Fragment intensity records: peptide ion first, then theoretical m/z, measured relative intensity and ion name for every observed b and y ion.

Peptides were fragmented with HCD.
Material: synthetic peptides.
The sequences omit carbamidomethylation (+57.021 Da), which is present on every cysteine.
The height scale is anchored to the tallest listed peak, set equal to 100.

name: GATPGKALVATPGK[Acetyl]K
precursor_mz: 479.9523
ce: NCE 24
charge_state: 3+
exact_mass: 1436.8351
peakList:
- [129.0659, 5, "b2"]
- [147.1128, 2, "y1"]
- [159.1128, 3, "y2++"]
- [230.1135, 15, "b3"]
- [236.1499, 1, "y4++"]
- [398.2398, 2, "b9++"]
- [471.2926, 6, "y4"]
- [527.8346, 1, "y10++"]
- [556.3453, 5, "y11++"]
- [572.3402, 3, "y5"]
- [583.3198, 4, "b7"]
- [604.8717, 100, "y12++"]
- [643.3774, 5, "y6"]
- [655.3956, 22, "y13++"]
- [696.4039, 6, "b8"]
- [742.4457, 1, "y7"]
- [795.4723, 2, "b9"]
- [866.5094, 1, "b10"]

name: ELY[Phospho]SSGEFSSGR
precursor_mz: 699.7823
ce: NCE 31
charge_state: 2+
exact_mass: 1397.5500
peakList:
- [175.1190, 9, "y1"]
- [232.1404, 14, "y2"]
- [243.1339, 12, "b2"]
- [319.1725, 25, "y3"]
- [406.2045, 56, "y4"]
- [486.1636, 2, "b3"]
- [553.2729, 68, "y5"]
- [573.1956, 2, "b4"]
- [635.2610, 7, "y11++"]
- [682.3155, 23, "y6"]
- [739.3369, 95, "y7"]
- [826.3690, 76, "y8"]
- [913.4010, 100, "y9"]
- [1156.4307, 55, "y10"]

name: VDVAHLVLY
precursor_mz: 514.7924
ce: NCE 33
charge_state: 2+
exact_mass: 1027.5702
peakList:
- [182.0812, 71, "y1"]
- [215.1026, 13, "b2"]
- [261.6372, 2, "b5++"]
- [295.1652, 28, "y2"]
- [314.1711, 2, "b3"]
- [318.1792, 8, "b6++"]
- [367.7134, 3, "b7++"]
- [385.2082, 1, "b4"]
- [522.2671, 32, "b5"]
- [635.3511, 100, "b6"]
- [644.3766, 4, "y5"]
- [715.4138, 1, "y6"]
- [734.4196, 74, "b7"]
- [814.4822, 3, "y7"]
- [847.5036, 17, "b8"]
- [929.5091, 5, "y8"]

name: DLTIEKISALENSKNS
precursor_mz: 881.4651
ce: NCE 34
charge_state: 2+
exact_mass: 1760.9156
peakList:
- [106.0499, 2, "y1"]
- [220.0928, 11, "y2"]
- [229.1183, 53, "b2"]
- [330.1660, 100, "b3"]
- [348.1878, 27, "y3"]
- [435.2198, 17, "y4"]
- [443.2500, 16, "b4"]
- [549.2627, 19, "y5"]
- [572.2926, 20, "b5"]
- [595.8224, 4, "y11++"]
- [664.3588, 2, "b12++"]
- [678.3053, 13, "y6"]
- [700.3876, 6, "b6"]
- [707.8748, 2, "b13++"]
- [716.8857, 4, "y13++"]
- [767.4096, 9, "y14++"]
- [791.3893, 10, "y7"]
- [813.4716, 31, "b7"]
- [823.9516, 4, "y15++"]
- [828.9438, 10, "b15++"]
- [862.4265, 9, "y8"]
- [900.5037, 10, "b8"]
- [949.4585, 21, "y9"]
- [971.5408, 11, "b9"]
- [1062.5426, 13, "y10"]
- [1084.6249, 6, "b10"]
- [1190.6376, 13, "y11"]
- [1213.6675, 8, "b11"]
- [1319.6802, 12, "y12"]
- [1327.7103, 4, "b12"]
- [1432.7642, 2, "y13"]

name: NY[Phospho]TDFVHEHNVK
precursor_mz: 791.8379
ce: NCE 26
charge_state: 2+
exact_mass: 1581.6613
peakList:
- [147.1128, 20, "y1"]
- [246.1812, 21, "y2"]
- [358.0799, 80, "b2"]
- [360.2242, 17, "y3"]
- [459.1275, 14, "b3"]
- [497.2831, 37, "y4"]
- [505.2643, 4, "y8++"]
- [574.1545, 39, "b4"]
- [613.3016, 35, "y10++"]
- [626.3256, 35, "y5"]
- [669.2510, 54, "b10++"]
- [718.7852, 84, "b11++"]
- [721.2229, 26, "b5"]
- [734.8165, 33, "y11++"]
- [763.3846, 100, "y6"]
- [820.2913, 29, "b6"]
- [862.4530, 40, "y7"]
- [957.3502, 17, "b7"]
- [1009.5214, 45, "y8"]
- [1086.3928, 24, "b8"]
- [1124.5483, 32, "y9"]
- [1223.4518, 16, "b9"]
- [1225.5961, 48, "y10"]
- [1337.4946, 14, "b10"]
- [1436.5631, 16, "b11"]

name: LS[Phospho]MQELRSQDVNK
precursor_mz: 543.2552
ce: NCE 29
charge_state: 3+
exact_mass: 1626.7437
peakList:
- [147.1128, 38, "y1"]
- [261.1557, 74, "y2"]
- [281.0897, 14, "b2"]
- [360.2242, 54, "y3"]
- [423.7250, 16, "y7++"]
- [475.2511, 10, "y4"]
- [480.2671, 51, "y8++"]
- [544.7884, 73, "y9++"]
- [608.8177, 100, "y10++"]
- [674.3379, 68, "y11++"]
- [690.3417, 15, "y6"]
- [757.8371, 36, "y12++"]
- [846.4428, 6, "y7"]
- [959.5269, 13, "y8"]
- [1088.5695, 12, "y9"]